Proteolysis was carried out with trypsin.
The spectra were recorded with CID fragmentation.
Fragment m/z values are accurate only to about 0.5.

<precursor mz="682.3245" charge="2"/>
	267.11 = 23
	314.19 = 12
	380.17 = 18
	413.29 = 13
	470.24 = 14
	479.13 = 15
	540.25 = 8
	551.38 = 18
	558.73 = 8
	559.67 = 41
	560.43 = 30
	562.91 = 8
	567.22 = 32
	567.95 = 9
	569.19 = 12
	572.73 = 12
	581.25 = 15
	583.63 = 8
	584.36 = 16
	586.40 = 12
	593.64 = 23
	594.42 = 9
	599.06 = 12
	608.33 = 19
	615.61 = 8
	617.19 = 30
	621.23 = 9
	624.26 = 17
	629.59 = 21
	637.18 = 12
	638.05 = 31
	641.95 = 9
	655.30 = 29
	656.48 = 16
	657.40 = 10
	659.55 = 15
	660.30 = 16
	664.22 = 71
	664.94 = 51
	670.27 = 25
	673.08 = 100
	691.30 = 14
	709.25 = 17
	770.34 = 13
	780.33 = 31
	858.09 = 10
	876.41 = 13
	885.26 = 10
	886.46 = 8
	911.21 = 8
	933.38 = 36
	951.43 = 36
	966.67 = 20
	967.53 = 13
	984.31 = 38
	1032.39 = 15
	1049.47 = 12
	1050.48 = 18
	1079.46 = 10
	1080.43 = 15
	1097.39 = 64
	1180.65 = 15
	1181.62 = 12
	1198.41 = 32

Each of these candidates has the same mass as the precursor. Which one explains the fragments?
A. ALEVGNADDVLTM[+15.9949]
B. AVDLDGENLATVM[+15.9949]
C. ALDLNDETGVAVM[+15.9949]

ALEVGNADDVLTM[+15.9949] (A).

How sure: confident, 99%
Fragment assignments:
- y2 +TM[+15.9949], 267.11
- y3 +L, 380.17
- y4 +V, 479.13
- y6 +DD, 709.25
- y7 +A, 780.33
- y9 +GN, 951.43
- y10 +V, 1050.48
- b3 +ALE, 314.19
- b4 +V, 413.29
- b5 +G, 470.24
- b6 +N, 584.36
- b7 +A, 655.30
- b8 +D, 770.34
- b9 +D, 885.26
- b10 +V, 984.31
- b11 +L, 1097.39
- y6-H2O, 691.30
- y10-H2O, 1032.39
- b6-NH3, 567.22
- b11-H2O, 1079.46
- b11-NH3, 1080.43
- b12-H2O, 1180.65
- p-H2O++, 673.08
- b7 isotope, 656.48
- b12-H2O isotope, 1181.62